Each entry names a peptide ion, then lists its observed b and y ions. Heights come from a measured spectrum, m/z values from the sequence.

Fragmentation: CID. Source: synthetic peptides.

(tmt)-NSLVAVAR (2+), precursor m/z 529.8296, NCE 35
714.435 [100.0%](b5) 715.446 [83.0%](y7) 813.503 [70.0%](b6) 643.398 [69.0%](b4) 884.540 [53.0%](b7) 544.329 [35.0%](b3)
175.119 [30.0%](y1) 515.330 [28.0%](y5) 344.213 [24.0%](b1) 431.245 [20.0%](b2) 628.414 [19.0%](y6) 416.262 [14.0%](y4)
345.224 [8.0%](y3) 246.156 [4.0%](y2)

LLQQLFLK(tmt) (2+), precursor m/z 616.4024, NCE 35
376.276 [100.0%](y1) 636.428 [85.0%](y3) 489.360 [72.0%](y2) 596.377 [63.0%](b5) 856.529 [51.0%](b7) 743.445 [36.0%](b6)
503.318 [24.0%](y6 2+) 483.293 [18.0%](b4) 877.571 [17.0%](y5) 749.512 [15.0%](y4) 559.860 [13.0%](y7 2+) 355.234 [11.0%](b3)
227.175 [4.0%](b2) 439.289 [1.0%](y5 2+) 1005.629 [1.0%](y6)

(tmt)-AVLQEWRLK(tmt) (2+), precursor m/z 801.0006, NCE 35
770.461 [100.0%](b5) 831.540 [77.9%](y4) 376.276 [29.4%](y1) 1201.725 [27.9%](y7) 400.276 [23.5%](b2) 1225.725 [23.5%](b8)
489.360 [22.1%](y2) 641.418 [22.1%](b4) 1300.794 [22.1%](y8) 1112.641 [20.6%](b7) 513.360 [14.7%](b3) 301.207 [13.2%](b1)
1088.641 [13.2%](y6) 556.824 [11.8%](b7 2+) 645.461 [10.3%](y3) 960.583 [10.3%](y5) 601.366 [5.9%](y7 2+) 544.824 [4.4%](y6 2+)
650.901 [4.4%](y8 2+) 956.540 [4.4%](b6) 480.795 [1.5%](y5 2+)

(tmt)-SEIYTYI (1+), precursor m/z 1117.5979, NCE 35
986.503 [100.0%](b6) 823.440 [53.0%](b5) 722.392 [50.0%](b4) 559.329 [31.0%](b3) 446.245 [26.0%](b2)

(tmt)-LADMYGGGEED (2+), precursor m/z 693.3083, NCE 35
823.422 [100.0%](b5) 563.194 [60.2%](y6) 1123.529 [47.3%](b9) 660.359 [34.4%](b4) 937.465 [32.3%](b7) 880.444 [29.0%](b6)
726.258 [21.5%](y7) 994.487 [20.4%](b8) 263.087 [11.8%](y2) 414.291 [9.7%](b2) 506.173 [8.6%](y5) 529.318 [8.6%](b3)
857.298 [7.5%](y8) 343.254 [5.4%](b1) 449.151 [5.4%](y4) 392.130 [4.3%](y3) 972.325 [4.3%](y9) 1043.362 [2.2%](y10)

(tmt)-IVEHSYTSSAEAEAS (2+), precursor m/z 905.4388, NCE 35
852.918 [100.0%](b14 2+) 817.399 [69.0%](b13 2+) 717.359 [58.0%](b11 2+) 752.878 [58.0%](b12 2+) 708.424 [13.0%](b4) 958.520 [7.0%](b6)
571.365 [5.0%](b3) 795.456 [5.0%](b5) 1059.567 [5.0%](b7) 1304.668 [5.0%](b10) 573.803 [4.0%](b8 2+) 652.838 [4.0%](b10 2+)
530.287 [3.0%](b7 2+) 617.319 [3.0%](b9 2+) 1146.599 [3.0%](b8) 1433.711 [3.0%](b11) 751.310 [2.0%](y8) 1233.631 [2.0%](b9)
343.254 [1.0%](b1) 442.323 [1.0%](b2) 684.781 [1.0%](y13 2+) 734.315 [1.0%](y14 2+) 1102.453 [1.0%](y11) 1239.512 [1.0%](y12)
1504.748 [1.0%](b12)

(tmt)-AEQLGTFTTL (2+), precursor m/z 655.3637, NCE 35
829.462 [100.0%](b6) 976.530 [100.0%](b7) 1077.578 [71.4%](b8) 481.266 [57.1%](y4) 334.197 [35.7%](y3) 558.308 [35.7%](b3)
639.335 [35.7%](y6) 671.393 [35.7%](b4) 233.150 [28.6%](y2) 582.313 [21.4%](y5) 752.419 [21.4%](y7) 728.414 [14.3%](b5)
430.250 [7.1%](b2)

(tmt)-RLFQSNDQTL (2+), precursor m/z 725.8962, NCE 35
545.796 [100.0%](b7 2+) 660.349 [34.0%](b9 2+) 609.825 [23.0%](b8 2+) 646.424 [12.0%](b3) 1090.584 [5.0%](b7) 488.282 [4.0%](b6 2+)
774.482 [4.0%](b4) 386.271 [2.0%](b1) 1218.643 [2.0%](b8) 431.261 [1.0%](b5 2+) 499.355 [1.0%](b2) 975.557 [1.0%](b6)

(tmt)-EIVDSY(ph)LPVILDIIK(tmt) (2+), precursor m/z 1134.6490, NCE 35
686.392 [100.0%](b4) 602.444 [57.0%](y3) 376.276 [56.0%](y1) 1582.906 [52.0%](y11) 1042.707 [49.0%](y7) 943.639 [44.0%](y6)
1016.454 [43.0%](b6) 472.297 [42.0%](b2) 1666.854 [37.0%](b12) 1139.760 [36.0%](y8) 830.555 [34.0%](y5) 717.471 [33.0%](y4)
571.365 [29.0%](b3) 1252.844 [29.0%](y9) 1325.659 [27.0%](b9) 849.470 [25.0%](y12 2+) 899.004 [23.0%](y13 2+) 489.360 [22.0%](y2)
773.424 [22.0%](b5) 1438.743 [21.0%](b10) 359.213 [19.0%](b1) 1697.933 [19.0%](y12) 1495.874 [14.0%](y10) 570.384 [13.0%](y8 2+)
1797.001 [13.0%](y13) 955.546 [11.0%](y14 2+) 1893.022 [11.0%](b14) 791.957 [9.0%](y11 2+) 1910.085 [9.0%](y14) 1226.591 [8.0%](b8)
748.441 [7.0%](y10 2+) 1779.938 [7.0%](b13) 521.857 [6.0%](y7 2+) 1551.827 [6.0%](b11) 626.926 [3.0%](y9 2+)

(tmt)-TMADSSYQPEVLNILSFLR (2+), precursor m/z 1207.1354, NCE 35
1113.508 [100.0%](b8) 1300.762 [97.0%](y11) 648.322 [83.0%](b4) 1765.948 [56.0%](y15) 985.450 [24.0%](b7) 975.599 [20.0%](y8)
822.386 [19.0%](b6) 1074.667 [18.0%](y9) 1428.821 [18.0%](y12) 1591.884 [17.0%](y13) 735.354 [14.0%](b5) 862.515 [13.0%](y7)
1438.672 [12.0%](b11) 976.510 [11.0%](y17 2+) 1339.604 [10.0%](b10) 635.388 [9.0%](y5) 1551.756 [9.0%](b12) 1778.883 [9.0%](b14)
462.258 [8.0%](b2) 533.295 [7.0%](b3) 1678.916 [7.0%](y14) 1665.799 [6.0%](b13) 1880.975 [6.0%](y16) 1952.012 [6.0%](y17)
522.303 [5.0%](y4) 1891.967 [5.0%](b15) 650.885 [3.0%](y11 2+) 435.271 [2.0%](y3) 1978.999 [2.0%](b16)

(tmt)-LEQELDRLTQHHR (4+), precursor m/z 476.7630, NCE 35
449.237 [100.0%](y3) 531.781 [95.8%](y8 2+) 588.323 [72.9%](y9 2+) 652.845 [72.9%](y10 2+) 728.404 [68.8%](b10 2+) 343.254 [64.6%](b1)
577.295 [64.6%](y4) 729.398 [50.0%](b4) 175.119 [47.9%](y1) 312.178 [47.9%](y2) 600.355 [45.8%](b3) 316.514 [41.7%](y7 3+)
796.933 [33.3%](b11 2+) 225.122 [29.2%](y3 2+) 664.375 [29.2%](b9 2+) 613.851 [27.1%](b8 2+) 392.551 [25.0%](y9 3+) 557.309 [25.0%](b7 2+)
396.217 [12.5%](y6 2+) 435.565 [12.5%](y10 3+) 156.593 [6.2%](y2 2+) 339.675 [6.2%](y5 2+) 678.343 [6.2%](y5) 781.395 [6.2%](y12 2+)
957.509 [6.2%](b6) 289.151 [4.2%](y4 2+) 354.857 [4.2%](y8 3+) 521.266 [4.2%](y12 3+) 716.874 [4.2%](y11 2+) 226.786 [2.1%](y5 3+)

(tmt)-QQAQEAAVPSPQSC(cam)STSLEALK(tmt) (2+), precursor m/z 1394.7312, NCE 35
1733.894 [100.0%](y14) 1055.568 [83.0%](b8) 956.500 [61.0%](b7) 885.463 [29.0%](b6) 814.426 [18.0%](b5) 1549.809 [16.0%](y12)
1832.963 [12.0%](y15) 685.383 [8.0%](b4) 1324.698 [6.0%](y10) 1904.000 [6.0%](y16) 1239.653 [5.0%](b10) 1975.037 [5.0%](y17)
486.287 [4.0%](b2) 557.324 [4.0%](b3) 560.397 [4.0%](y3) 988.022 [4.0%](y17 2+) 1077.635 [4.0%](y8) 489.360 [3.0%](y2)
689.440 [3.0%](y4) 889.556 [3.0%](y6) 1237.666 [3.0%](y9) 1636.841 [3.0%](y13) 802.524 [2.0%](y5) 990.603 [2.0%](y7)
1052.543 [2.0%](y18 2+) 1464.764 [2.0%](b12) 867.451 [1.0%](y14 2+) 1152.621 [1.0%](b9) 1551.797 [1.0%](b13)

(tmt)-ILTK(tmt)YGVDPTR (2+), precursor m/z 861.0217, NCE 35
1348.824 [100.0%](b8) 373.219 [47.6%](y3) 807.400 [20.2%](y7) 674.916 [15.5%](b8 2+) 1077.707 [3.6%](b5) 1233.797 [3.6%](b7)
1378.789 [3.6%](y10) 343.254 [2.4%](b1) 456.338 [2.4%](b2) 644.336 [2.4%](y6) 689.898 [2.4%](y10 2+) 914.644 [2.4%](b4)
1164.657 [2.4%](y8) 1265.705 [2.4%](y9) 539.357 [1.2%](b5 2+) 773.966 [1.2%](b10 2+) 1546.925 [1.2%](b10)